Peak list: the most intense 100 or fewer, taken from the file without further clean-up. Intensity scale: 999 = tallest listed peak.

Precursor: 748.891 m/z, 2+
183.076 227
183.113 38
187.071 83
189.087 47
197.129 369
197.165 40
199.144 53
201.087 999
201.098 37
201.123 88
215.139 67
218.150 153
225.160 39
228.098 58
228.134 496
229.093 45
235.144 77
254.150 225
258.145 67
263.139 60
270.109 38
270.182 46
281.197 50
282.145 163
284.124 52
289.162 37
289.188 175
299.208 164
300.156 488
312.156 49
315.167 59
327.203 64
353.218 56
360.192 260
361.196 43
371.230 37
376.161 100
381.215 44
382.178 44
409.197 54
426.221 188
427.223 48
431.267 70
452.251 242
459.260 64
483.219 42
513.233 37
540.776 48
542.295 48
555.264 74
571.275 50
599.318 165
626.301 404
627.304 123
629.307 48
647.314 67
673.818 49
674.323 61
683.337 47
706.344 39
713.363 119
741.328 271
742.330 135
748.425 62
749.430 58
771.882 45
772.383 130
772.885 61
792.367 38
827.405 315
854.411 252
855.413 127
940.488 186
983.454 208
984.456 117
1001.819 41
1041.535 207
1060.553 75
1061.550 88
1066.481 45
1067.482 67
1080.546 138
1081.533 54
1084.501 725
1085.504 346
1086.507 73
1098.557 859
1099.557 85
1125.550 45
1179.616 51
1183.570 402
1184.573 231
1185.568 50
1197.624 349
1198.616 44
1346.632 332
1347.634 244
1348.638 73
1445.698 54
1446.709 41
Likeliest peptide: EAVVGTLNNFYAAK, confident, 99%
Elemental formula: C68H105N17O21
Explained intensity: 43%
Cleavages seen: 11 of 13
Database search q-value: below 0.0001
Source protein: Ferrous iron transport protein B (feoB-1, Q8KBP3)
Species: Chlorobaculum tepidum
Order not fixed by the main ion series: E1-A2, A13-K14
Fragment annotation: 218.150: y2+ | 289.188: y3+ | 452.251: y4+ | 599.318: y5+ | 713.363: y6+ | 827.405: y7+ | 940.488: y8+ | 1041.535: y9+ | 1098.557: y10+ | 1197.624: y11+ | 201.087: b2+ | 300.156: b3+ | 201.123: y2-NH3+ | 1080.546: y10-H2O+ | 1081.533: y10-NH3+ | 540.776: y10-H2O++ | 1179.616: y11-H2O+ | 183.076: b2-H2O+ | 282.145: b3-H2O+ | 381.215: b4-H2O+ | 197.129: internal TL-H2O | 199.144: internal VV | 201.098: internal NN-CO | 215.139: internal TL | 229.093: internal NN | 258.145: internal VGT | 270.182: internal AVV | 371.230: internal VGTL | 376.161: internal NNF | 382.178: internal FYA | 1099.557: y10+ M+1
Probably mixed in: GLGVSTGEPVYVTEIDAEHNR/3 at m/z 748.37, with 228.134: b3+ | 289.162: y2+ | 327.203: b4+ | 426.221: y3+ | 555.264: y4+ | 626.301: y5+ | 741.328: y6+ | 854.411: y7+ | 983.454: y8+ | 1084.501: y9+ | 1183.570: y10+ | 1346.632: y11+ | 1445.698: y12+

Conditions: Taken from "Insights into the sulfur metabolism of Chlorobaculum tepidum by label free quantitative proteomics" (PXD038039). Sampled organism(s): Chlorobaculum tepidum TLS. Conditions of this sample: material: whole cell lysate; time: 40 hours post incubation. The digestion used trypsin. Fragmentation method: HCD.